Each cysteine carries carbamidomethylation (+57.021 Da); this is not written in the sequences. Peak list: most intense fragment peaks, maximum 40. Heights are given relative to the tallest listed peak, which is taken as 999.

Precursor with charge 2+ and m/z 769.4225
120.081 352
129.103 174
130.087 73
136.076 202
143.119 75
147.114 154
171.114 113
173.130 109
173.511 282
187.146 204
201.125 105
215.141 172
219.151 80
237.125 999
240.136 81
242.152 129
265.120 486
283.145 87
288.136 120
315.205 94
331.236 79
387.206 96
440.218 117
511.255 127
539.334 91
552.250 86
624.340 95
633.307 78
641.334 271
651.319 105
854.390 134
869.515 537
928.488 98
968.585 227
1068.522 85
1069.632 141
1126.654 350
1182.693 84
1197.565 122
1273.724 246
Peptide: TYFGTVVPNLDAIK, probability 99%
Mods: none
Molecular formula: C72H112N16O21
Calculated mass: 1536.8188 Da
Precursor mass error: +7.6 ppm
Backbone bonds with an ion: 7 of 13
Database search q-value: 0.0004
Source protein: 5-methyltetrahydropteroyltriglutamate--homocysteine methyltransferase (MET6, P05694)
Location: 251-264
Protein's organism: Saccharomyces cerevisiae
Measured neutral mass: 1536.830 Da
Termini: one end was not made by the enzyme
Peak assignments:
mz,ion
120.081,immonium F
129.103,y1-H2O+
130.087,y1-NH3+
136.076,immonium Y
147.114,y1+
173.130,int. TV-CO
201.125,int. TV
237.125,a2+
265.120,b2+
331.236,y3+
440.218,int. PNLD
511.255,int. PNLDA
552.250,b5-H2O+
624.340,int. PNLDAI
651.319,b6-H2O+
869.515,y8+
968.585,y9+
1069.632,y10+
1126.654,y11+
1273.724,y12+

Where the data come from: Sample: Saccharomyces cerevisiae. Conditions of this sample: method: nano C18 LC, Orbitrap Fusion DDA, label-free. Protein digestion was performed with trypsin. For these spectra the fragmentation method was HCD.